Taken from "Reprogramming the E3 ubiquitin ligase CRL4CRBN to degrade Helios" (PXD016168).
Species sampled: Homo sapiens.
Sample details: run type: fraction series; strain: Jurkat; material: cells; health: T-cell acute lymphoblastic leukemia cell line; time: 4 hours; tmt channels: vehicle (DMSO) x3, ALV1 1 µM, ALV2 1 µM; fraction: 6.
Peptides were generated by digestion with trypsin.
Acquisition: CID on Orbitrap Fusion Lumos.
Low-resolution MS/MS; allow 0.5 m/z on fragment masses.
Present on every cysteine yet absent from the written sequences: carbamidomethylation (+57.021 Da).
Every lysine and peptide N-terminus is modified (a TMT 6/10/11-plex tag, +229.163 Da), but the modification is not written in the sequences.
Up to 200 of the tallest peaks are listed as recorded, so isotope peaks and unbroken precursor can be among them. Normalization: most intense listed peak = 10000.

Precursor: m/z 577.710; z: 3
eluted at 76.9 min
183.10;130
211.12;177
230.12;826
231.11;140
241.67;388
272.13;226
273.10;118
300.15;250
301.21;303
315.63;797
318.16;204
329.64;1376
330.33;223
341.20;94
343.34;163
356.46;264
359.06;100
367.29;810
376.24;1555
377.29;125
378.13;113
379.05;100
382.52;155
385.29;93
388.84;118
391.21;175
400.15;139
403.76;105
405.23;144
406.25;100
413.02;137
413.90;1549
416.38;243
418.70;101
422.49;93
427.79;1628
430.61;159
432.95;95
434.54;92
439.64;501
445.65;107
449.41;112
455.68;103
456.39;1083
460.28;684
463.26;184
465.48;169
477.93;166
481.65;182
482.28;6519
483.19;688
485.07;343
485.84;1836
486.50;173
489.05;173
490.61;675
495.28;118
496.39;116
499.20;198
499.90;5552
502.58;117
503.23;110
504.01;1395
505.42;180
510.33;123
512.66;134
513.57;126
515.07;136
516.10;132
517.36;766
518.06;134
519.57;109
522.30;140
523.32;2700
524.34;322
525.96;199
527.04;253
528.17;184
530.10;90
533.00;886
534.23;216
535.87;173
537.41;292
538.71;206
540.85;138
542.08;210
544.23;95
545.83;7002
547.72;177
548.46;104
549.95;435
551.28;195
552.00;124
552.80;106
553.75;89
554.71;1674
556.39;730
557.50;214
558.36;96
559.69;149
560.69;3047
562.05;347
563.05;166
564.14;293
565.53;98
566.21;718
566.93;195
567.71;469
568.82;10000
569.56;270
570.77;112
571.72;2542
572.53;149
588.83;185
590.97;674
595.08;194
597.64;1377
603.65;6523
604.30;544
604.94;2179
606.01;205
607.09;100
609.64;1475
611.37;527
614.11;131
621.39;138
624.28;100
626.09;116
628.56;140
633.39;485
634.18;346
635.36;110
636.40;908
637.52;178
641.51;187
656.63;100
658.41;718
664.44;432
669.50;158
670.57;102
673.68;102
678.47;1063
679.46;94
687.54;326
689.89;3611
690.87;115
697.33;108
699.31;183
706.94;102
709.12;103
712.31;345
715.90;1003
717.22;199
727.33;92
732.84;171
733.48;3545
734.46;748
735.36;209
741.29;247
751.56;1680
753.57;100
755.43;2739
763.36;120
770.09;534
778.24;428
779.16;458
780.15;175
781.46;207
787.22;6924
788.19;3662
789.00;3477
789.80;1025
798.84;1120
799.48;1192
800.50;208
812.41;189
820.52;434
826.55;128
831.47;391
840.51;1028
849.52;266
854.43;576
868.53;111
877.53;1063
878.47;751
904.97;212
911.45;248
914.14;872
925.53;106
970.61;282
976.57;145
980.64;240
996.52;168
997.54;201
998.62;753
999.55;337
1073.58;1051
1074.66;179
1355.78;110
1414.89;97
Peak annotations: 376.24 y_1, 523.32 y_2, 636.40 y_3, 733.48 y_4, 367.29 y_4²⁺, 820.52 y_5, 877.53 y_6, 1073.58 y_8, 537.41 y_8²⁺, 715.90 y_9²⁺, 301.21 b_1, 658.41 b_2, 329.64 b_2²⁺, 755.43 b_3, 854.43 b_4, 427.79 b_4²⁺, 911.45 b_5, 456.39 b_5²⁺, 998.62 b_6, 499.90 b_6²⁺, 604.94 b_8²⁺, 678.47 b_9²⁺, 980.64 b_6-H2O, 571.72 parent-H2O³⁺, 377.29 y_1+i, 524.34 y_2+i, 637.52 y_3+i, 734.46 y_4+i, 878.47 y_6+i, 999.55 b_6+i, 1074.66 y_8+i
Top candidate: AKPVGSPLFK [99%]
PTMs: only the fixed ones | Calculated monoisotopic mass: 1730.1063 Da | Matched intensity: 27% | Protein match: PHD finger protein 3 (PHF3, Q92576) | Residues: 278-287 | Organism: Homo sapiens | Measured neutral mass: 1730.108 Da | Order not shown by the fragments: none